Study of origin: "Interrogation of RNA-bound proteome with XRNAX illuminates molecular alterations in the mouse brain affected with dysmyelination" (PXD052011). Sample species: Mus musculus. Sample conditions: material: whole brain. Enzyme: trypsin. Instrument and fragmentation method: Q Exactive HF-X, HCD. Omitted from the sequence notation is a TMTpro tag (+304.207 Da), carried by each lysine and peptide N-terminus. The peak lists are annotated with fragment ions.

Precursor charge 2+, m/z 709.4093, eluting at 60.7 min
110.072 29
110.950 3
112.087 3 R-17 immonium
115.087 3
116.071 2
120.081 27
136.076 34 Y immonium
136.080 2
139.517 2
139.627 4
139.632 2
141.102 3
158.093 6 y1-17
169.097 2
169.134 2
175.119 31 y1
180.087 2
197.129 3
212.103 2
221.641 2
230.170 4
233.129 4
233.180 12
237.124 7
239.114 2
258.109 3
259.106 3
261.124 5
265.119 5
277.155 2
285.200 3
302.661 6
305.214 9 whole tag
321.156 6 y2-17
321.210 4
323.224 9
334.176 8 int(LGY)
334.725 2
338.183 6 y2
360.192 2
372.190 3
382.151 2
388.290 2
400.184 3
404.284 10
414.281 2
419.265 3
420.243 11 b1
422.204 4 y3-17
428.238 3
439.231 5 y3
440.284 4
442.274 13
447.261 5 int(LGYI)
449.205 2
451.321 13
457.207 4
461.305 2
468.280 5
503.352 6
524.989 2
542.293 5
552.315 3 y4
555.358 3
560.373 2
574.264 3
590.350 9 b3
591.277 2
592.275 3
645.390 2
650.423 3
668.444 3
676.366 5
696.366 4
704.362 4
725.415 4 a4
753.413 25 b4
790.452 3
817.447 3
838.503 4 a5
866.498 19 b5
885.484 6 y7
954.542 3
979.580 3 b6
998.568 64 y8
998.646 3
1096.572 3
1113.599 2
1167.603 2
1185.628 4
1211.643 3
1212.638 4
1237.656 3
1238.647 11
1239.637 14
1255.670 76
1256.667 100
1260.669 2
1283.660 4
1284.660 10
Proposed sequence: DLGYIITYR
Confidence: 0.99
Precursor mass error: +7.3 ppm | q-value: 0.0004 | Protein's organism: Mus musculus | Precursor neutral mass: 1416.804 Da